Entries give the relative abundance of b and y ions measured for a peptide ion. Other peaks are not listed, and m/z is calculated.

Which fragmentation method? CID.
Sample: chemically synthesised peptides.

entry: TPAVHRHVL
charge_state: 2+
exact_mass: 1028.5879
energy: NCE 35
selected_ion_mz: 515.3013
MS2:
199.108 = 0.04 <b(2)>; 231.170 = 0.02 <y(2)>
262.669 = 0.01 <y(4)^2>; 270.145 = 0.10 <b(3)>
331.198 = 0.03 <y(5)^2>; 368.229 = 0.06 <y(3)>
369.213 = 0.10 <b(4)>; 380.732 = 0.04 <y(6)^2>
400.220 = 0.18 <b(7)^2>; 416.251 = 0.18 <y(7)^2>
449.754 = 0.46 <b(8)^2>; 464.777 = 0.19 <y(8)^2>
506.272 = 1.00 <b(5)>; 524.330 = 0.12 <y(4)>
661.389 = 0.32 <y(5)>; 662.373 = 0.10 <b(6)>
760.458 = 0.11 <y(6)>; 799.432 = 0.06 <b(7)>
831.495 = 0.09 <y(7)>; 898.501 = 0.02 <b(8)>
928.548 = 0.01 <y(8)>

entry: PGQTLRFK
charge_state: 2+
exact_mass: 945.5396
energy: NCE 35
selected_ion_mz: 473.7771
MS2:
147.113 = 0.05 <y(1)>; 155.081 = 0.15 <b(2)>
282.187 = 0.01 <y(4)^2>; 283.140 = 0.44 <b(3)>
294.181 = 0.20 <y(2)>; 327.190 = 0.09 <b(6)^2>
332.711 = 0.01 <y(5)^2>; 384.188 = 0.10 <b(4)>
396.740 = 0.32 <y(6)^2>; 400.724 = 0.12 <b(7)^2>
425.251 = 0.61 <y(7)^2>; 450.282 = 0.29 <y(3)>
497.272 = 0.04 <b(5)>; 563.366 = 0.45 <y(4)>
653.373 = 0.33 <b(6)>; 664.414 = 1.00 <y(5)>
792.473 = 0.34 <y(6)>; 800.441 = 0.27 <b(7)>
849.494 = 0.51 <y(7)>

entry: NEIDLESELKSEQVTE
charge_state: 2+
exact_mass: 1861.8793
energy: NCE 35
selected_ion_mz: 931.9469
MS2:
348.177 = 0.06 <y(3)>; 357.177 = 0.10 <b(3)>
467.248 = 0.01 <y(8)^2>; 472.204 = 0.11 <b(4)>
476.235 = 0.11 <y(4)>; 575.285 = 0.01 <y(10)^2>
585.288 = 0.11 <b(5)>; 586.296 = 0.03 <b(10)^2>
605.278 = 0.02 <y(5)>; 692.310 = 0.15 <y(6)>
694.333 = 0.06 <b(12)^2>; 696.349 = 0.04 <y(12)^2>
714.330 = 0.26 <b(6)>; 753.862 = 0.03 <y(13)^2>
758.362 = 0.52 <b(13)^2>; 801.362 = 0.21 <b(7)>
807.896 = 1.00 <b(14)^2>; 810.404 = 0.06 <y(14)^2>
820.405 = 0.51 <y(7)>; 858.420 = 0.97 <b(15)^2>
874.925 = 0.03 <y(15)^2>; 930.405 = 0.01 <b(8)>
1043.489 = 0.42 <b(9)>; 1062.531 = 0.11 <y(9)>
1149.563 = 0.34 <y(10)>; 1171.584 = 0.20 <b(10)>
1258.616 = 0.14 <b(11)>; 1278.606 = 0.14 <y(11)>
1387.659 = 0.28 <b(12)>; 1391.690 = 0.06 <y(12)>
1506.717 = 0.14 <y(13)>; 1515.717 = 0.29 <b(13)>
1614.786 = 0.34 <b(14)>; 1619.801 = 0.02 <y(14)>

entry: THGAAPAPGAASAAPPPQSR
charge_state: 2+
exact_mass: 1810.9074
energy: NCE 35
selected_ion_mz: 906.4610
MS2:
262.151 = 0.01 <y(2)>; 296.135 = 0.03 <b(3)>
367.172 = 0.06 <b(4)>; 390.210 = 0.01 <y(3)>
438.210 = 0.25 <b(5)>; 487.262 = 0.02 <y(4)>
535.262 = 0.04 <b(6)>; 555.289 = 0.01 <y(12)^2>
566.281 = 0.01 <b(14)^2>; 584.315 = 0.08 <y(5)>
603.815 = 0.05 <y(13)^2>; 606.299 = 0.17 <b(7)>
663.333 = 0.01 <b(16)^2>; 681.368 = 1.00 <y(6)>
687.860 = 0.08 <y(15)^2>; 703.352 = 0.01 <b(8)>
723.378 = 0.03 <y(16)^2>; 752.405 = 0.13 <y(7)>
758.897 = 0.01 <y(17)^2>; 760.374 = 0.02 <b(9)>
775.889 = 0.01 <b(18)^2>; 787.408 = 0.12 <y(18)^2>
819.405 = 0.01 <b(19)^2>; 823.442 = 0.06 <y(8)>
831.411 = 0.05 <b(10)>; 855.937 = 0.09 <y(19)^2>
910.474 = 0.02 <y(9)>; 981.511 = 0.08 <y(10)>
989.480 = 0.03 <b(12)>; 1052.548 = 0.03 <y(11)>
1060.517 = 0.08 <b(13)>; 1109.570 = 0.02 <y(12)>
1131.554 = 0.67 <b(14)>; 1206.623 = 0.51 <y(13)>
1228.607 = 0.05 <b(15)>; 1277.660 = 0.04 <y(14)>
1325.660 = 0.01 <b(16)>; 1374.712 = 0.85 <y(15)>
1445.750 = 0.11 <y(16)>; 1516.787 = 0.02 <y(17)>
1550.771 = 0.01 <b(18)>; 1573.808 = 0.15 <y(18)>
1637.803 = 0.01 <b(19)>

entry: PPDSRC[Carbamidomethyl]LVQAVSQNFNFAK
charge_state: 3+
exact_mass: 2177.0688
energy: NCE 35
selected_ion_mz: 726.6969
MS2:
218.150 = 0.03 <y(2)>; 240.134 = 0.01 <y(4)^2>
277.140 = 0.01 <b(5)^2>; 310.140 = 0.07 <b(3)>
357.155 = 0.04 <b(6)^2>; 365.218 = 0.08 <y(3)>
397.172 = 0.02 <b(4)>; 413.697 = 0.07 <b(7)^2>
463.232 = 0.27 <b(8)^2>; 478.235 = 0.09 <y(8)^2>
479.261 = 0.15 <y(4)>; 527.261 = 0.38 <b(9)^2>
527.769 = 0.37 <y(9)^2>; 553.273 = 0.07 <b(5)>
562.779 = 1.00 <b(10)^2>; 563.288 = 1.00 <y(10)^2>
612.314 = 0.33 <b(11)^2>; 626.330 = 0.13 <y(5)>
627.317 = 0.09 <y(11)^2>; 655.830 = 0.22 <b(12)^2>
676.852 = 0.02 <y(12)^2>; 713.304 = 0.05 <b(6)>
719.859 = 0.03 <b(13)^2>; 733.394 = 0.01 <y(13)^2>
740.373 = 0.22 <y(6)>; 776.880 = 0.06 <b(14)^2>
813.409 = 0.01 <y(14)^2>; 826.388 = 0.09 <b(7)>
850.415 = 0.11 <b(15)^2>; 868.431 = 0.20 <y(7)>
891.459 = 0.04 <y(15)^2>; 907.436 = 0.25 <b(16)^2>
925.456 = 0.21 <b(8)>; 934.975 = 0.32 <y(16)^2>
955.463 = 0.96 <y(8)>; 980.970 = 0.04 <b(17)^2>
992.489 = 0.21 <y(17)^2>; 1016.489 = 0.11 <b(18)^2>
1041.015 = 0.81 <y(18)^2>; 1053.515 = 0.08 <b(9)>
1054.532 = 0.34 <y(9)>; 1124.552 = 0.08 <b(10)>
1125.569 = 0.30 <y(10)>; 1223.620 = 0.07 <b(11)>
1253.627 = 0.08 <y(11)>; 1310.652 = 0.01 <b(12)>
1352.696 = 0.01 <y(12)>; 1438.711 = 0.01 <b(13)>
1465.780 = 0.01 <y(13)>; 1552.754 = 0.01 <b(14)>
1625.810 = 0.01 <y(14)>; 1699.822 = 0.01 <b(15)>

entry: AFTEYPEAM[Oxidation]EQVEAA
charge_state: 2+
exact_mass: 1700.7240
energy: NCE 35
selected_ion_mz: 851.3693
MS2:
290.135 = 0.02 <y(3)>; 320.160 = 0.02 <b(3)>
389.203 = 0.02 <y(4)>; 449.203 = 0.08 <b(4)>
517.262 = 0.02 <y(5)>; 612.266 = 0.51 <b(5)>
646.304 = 0.05 <y(6)>; 709.319 = 0.02 <b(6)>
793.340 = 0.12 <y(7)>; 838.362 = 0.09 <b(7)>
864.377 = 0.06 <y(8)>; 909.399 = 0.12 <b(8)>
993.419 = 0.02 <y(9)>; 1056.434 = 0.08 <b(9)>
1090.472 = 1.00 <y(10)>; 1185.477 = 0.04 <b(10)>
1253.535 = 0.22 <y(11)>; 1313.535 = 0.08 <b(11)>
1382.578 = 0.03 <y(12)>; 1412.604 = 0.15 <b(12)>
1483.626 = 0.01 <y(13)>; 1541.646 = 0.07 <b(13)>
1612.684 = 0.01 <b(14)>